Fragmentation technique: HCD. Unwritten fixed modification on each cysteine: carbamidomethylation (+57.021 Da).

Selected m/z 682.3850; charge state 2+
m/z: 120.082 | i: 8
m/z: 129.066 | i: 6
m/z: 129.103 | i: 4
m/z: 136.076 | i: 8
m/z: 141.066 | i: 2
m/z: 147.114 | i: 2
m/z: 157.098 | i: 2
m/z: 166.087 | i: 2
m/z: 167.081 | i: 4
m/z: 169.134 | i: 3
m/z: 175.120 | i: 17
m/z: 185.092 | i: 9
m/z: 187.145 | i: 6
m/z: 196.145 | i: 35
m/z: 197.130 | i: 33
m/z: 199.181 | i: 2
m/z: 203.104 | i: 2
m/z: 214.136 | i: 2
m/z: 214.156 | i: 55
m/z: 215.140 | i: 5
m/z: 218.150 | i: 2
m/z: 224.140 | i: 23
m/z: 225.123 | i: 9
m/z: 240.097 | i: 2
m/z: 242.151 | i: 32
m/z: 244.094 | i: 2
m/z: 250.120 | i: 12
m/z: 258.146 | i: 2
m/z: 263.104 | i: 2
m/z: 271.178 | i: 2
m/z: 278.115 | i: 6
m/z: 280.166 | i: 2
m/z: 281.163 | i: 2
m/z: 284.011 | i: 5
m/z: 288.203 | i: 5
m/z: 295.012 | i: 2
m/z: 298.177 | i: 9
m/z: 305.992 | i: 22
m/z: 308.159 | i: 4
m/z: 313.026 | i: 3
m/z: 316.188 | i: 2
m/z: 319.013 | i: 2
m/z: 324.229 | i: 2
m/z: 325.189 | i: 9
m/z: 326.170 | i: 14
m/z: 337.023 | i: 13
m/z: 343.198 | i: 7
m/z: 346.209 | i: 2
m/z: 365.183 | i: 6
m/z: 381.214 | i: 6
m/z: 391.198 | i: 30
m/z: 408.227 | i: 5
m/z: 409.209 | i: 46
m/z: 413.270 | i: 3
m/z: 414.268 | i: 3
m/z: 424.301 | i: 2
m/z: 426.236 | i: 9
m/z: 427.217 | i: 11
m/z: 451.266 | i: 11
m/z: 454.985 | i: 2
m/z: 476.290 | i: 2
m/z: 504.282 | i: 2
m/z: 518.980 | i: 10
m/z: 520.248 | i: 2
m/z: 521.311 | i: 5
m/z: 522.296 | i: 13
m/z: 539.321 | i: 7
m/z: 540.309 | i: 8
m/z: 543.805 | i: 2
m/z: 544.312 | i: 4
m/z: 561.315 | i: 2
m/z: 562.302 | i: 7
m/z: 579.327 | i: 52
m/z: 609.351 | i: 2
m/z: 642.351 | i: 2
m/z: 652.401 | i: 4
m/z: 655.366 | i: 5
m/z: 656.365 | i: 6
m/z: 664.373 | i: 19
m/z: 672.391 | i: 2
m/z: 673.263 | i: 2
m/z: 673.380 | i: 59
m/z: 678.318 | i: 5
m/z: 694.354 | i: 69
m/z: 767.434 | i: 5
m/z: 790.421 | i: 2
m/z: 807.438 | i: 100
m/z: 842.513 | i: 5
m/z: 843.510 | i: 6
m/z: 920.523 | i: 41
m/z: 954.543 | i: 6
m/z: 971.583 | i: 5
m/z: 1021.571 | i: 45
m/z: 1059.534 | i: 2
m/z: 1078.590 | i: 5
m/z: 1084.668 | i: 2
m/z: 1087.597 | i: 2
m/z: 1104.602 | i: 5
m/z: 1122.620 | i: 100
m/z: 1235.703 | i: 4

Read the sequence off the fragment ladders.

Given a precursor m/z of 682.3850 and a charge of 2+, the neutral mass equals 1362.755 Da.

Starting from water plus a proton (19.018), the y series reads from the C-terminus:
y1 175.120: +156.102 = R
y2 288.203: +113.083 = L/I
y3 451.266: +163.063 = Y
y4 579.327: +128.061 = Q
y5 694.354: +115.027 = D
y6 807.438: +113.084 = L/I
y7 920.523: +113.085 = L/I
y8 1021.571: +101.048 = T
y9 1122.620: +101.049 = T
y10 1235.703: +113.083 = L/I
From the final y ion to the whole peptide (MH+): 128.06 = Q

b ions, from the N-terminus, starting at a proton (1.007):
b2 242.151: +241.144 = a gap (could be L/I + Q, in either order)
b3 343.198: +101.047 = T

The assignment is QLTTLLDQYIR, and calculation gives its mass as 1362.751 Da. Caveat: nothing in these steps tells L from I.

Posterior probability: 99%
What each peak is:
m/z 1122.620: y9
m/z 807.438: y6
m/z 694.354: y5
m/z 673.380: p-H2O++
m/z 214.156: a2
m/z 579.327: y4
m/z 1021.571: y8
m/z 920.523: y7
m/z 197.130: internal-LT-H2O
m/z 242.151: b2
m/z 224.140: b2-H2O
m/z 175.120: y1
m/z 326.170: b3-NH3
m/z 451.266: y3
m/z 427.217: b4-NH3
m/z 225.123: b2-NH3
m/z 185.092: internal-TT-H2O
m/z 325.189: b3-H2O
m/z 298.177: internal-LTT-H2O
m/z 426.236: b4-H2O
m/z 540.309: b5-NH3
m/z 136.076: immonium Y
m/z 343.198: b3
m/z 562.302: y4-NH3
m/z 539.321: b5-H2O
m/z 187.145: internal-LT-CO
m/z 767.434: b7-H2O
m/z 215.140: internal-LT
m/z 288.203: y2
m/z 1104.602: y9-H2O
m/z 652.401: b6-H2O
m/z 1235.703: y10
m/z 244.094: internal-DQ
m/z 609.351: y10-H2O++
m/z 1059.534: b9-NH3
m/z 561.315: y4-H2O
m/z 316.188: internal-LTT
m/z 271.178: y2-NH3
m/z 203.104: internal-TT